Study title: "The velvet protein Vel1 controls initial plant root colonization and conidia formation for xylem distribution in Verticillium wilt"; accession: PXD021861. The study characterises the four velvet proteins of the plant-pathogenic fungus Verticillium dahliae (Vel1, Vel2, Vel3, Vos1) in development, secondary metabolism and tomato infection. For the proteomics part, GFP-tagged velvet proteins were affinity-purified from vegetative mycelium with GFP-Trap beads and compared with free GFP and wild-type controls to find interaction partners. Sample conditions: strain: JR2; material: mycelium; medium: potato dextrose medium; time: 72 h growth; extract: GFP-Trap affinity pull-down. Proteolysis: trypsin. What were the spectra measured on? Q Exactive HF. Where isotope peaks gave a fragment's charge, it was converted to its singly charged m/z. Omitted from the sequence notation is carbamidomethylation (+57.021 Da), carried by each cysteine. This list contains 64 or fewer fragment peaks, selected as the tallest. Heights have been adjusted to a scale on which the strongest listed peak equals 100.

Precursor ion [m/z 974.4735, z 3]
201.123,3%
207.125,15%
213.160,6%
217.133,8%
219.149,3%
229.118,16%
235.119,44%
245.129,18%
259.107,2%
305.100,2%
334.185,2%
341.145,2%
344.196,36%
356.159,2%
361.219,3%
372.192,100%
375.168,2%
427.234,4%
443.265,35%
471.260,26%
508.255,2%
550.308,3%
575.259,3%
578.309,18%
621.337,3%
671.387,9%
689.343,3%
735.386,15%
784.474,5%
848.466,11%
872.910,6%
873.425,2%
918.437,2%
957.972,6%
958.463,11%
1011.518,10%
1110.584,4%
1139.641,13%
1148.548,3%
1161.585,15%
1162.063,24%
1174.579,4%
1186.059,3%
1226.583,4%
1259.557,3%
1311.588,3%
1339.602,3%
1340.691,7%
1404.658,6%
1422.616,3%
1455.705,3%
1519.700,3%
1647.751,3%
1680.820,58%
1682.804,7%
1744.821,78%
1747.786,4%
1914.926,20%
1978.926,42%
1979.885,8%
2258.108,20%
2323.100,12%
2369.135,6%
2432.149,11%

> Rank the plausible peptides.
{"[Gln->pyro-Glu]-QFLVEPFVPHPQDTEYYINIM[Oxidation]SVR": "very strong, 99%"}

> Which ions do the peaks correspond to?
b3 (372.192), y14 (1744.821), y14-CH4SO (1680.820), int. PH (235.119), y16 (1978.926), a3 (344.196), a4 (443.265), b4 (471.260), y19-CH4SO (2258.108), y16-CH4SO (1914.926), int. PF (245.129), int. PFVPH (578.309), int. VE (229.118), y6 (735.386), int. PH-CO (207.125), y19^2 (1161.585), y7 (848.466), y8 (1011.518), int. PF-CO (217.133), y14^2 (872.910), int. LV (213.160), y11 (1404.658), y9-CH4SO (1110.584), y9 (1174.579), int. PHPQD (575.259), y12 (1519.700), y3 (361.219), y5 (621.337), y12-CH4SO (1455.705), y13 (1647.751), int. VE-CO (201.123), int. PQD (341.145), int. VPH (334.185), int. NIM[Oxidation] (375.168), y4 (508.255), b2 (259.107)